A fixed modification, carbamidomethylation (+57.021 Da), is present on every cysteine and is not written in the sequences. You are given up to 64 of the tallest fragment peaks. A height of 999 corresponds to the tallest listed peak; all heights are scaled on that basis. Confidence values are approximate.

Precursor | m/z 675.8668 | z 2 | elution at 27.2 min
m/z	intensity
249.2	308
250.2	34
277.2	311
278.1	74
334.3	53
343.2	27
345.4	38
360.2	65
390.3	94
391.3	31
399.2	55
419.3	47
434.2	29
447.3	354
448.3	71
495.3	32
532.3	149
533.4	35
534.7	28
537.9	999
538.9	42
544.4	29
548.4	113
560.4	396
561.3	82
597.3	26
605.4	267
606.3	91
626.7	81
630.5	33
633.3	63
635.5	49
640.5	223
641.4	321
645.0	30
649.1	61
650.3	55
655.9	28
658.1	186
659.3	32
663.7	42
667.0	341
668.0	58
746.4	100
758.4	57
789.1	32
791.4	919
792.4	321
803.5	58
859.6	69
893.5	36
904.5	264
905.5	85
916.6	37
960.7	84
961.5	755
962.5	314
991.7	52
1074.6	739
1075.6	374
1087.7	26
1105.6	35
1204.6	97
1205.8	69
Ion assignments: y3 +NVK (360.2) | y5 +TS (548.4) | y6 +G (605.4) | y8 +DA (791.4) | y10 +GI (961.5) | y11 +I (1074.6) | y11 2+ (537.9) | b2 +YI (277.2) | b3 +I (390.3) | b5 +GI (560.4) | b7 +DA (746.4) | b8 +G (803.5) | b10 +TS (991.7) | b11 +N (1105.6) | b12 +V (1204.6) | y3-NH3 (343.2) | b11-H2O (1087.7) | a2 (249.2) | a4 (419.3) | a5 (532.3) | y4 or b4 (447.3) | y9 or b9 (904.5) | precursor-H2O 2+ (667.0) | b3 13C (391.3) | b5 13C (561.3) | y6 13C (606.3) | y8 13C (792.4) | y10 13C (962.5) | y11 13C (1075.6) | b12 13C (1205.8)
Proposed peptide: YIIGIDAGTSNVK
ID confidence: high
Formula: C60H99N15O20
Calculated mass: 1349.7191 Da
Precursor error: -0.0 ppm
Bonds covered: 8 of 12
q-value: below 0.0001

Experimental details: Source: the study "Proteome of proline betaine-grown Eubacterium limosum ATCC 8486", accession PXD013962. Sample origin: Eubacterium limosum. Conditions of this sample: strain: ATCC 8486; material: cells; medium: defined medium with 50 mM proline betaine; treatment: growth substrate proline betaine. Enzyme used for proteolysis: trypsin. The measurements were made on Orbitrap Fusion. The fragment scans are low resolution (about ±0.5 m/z).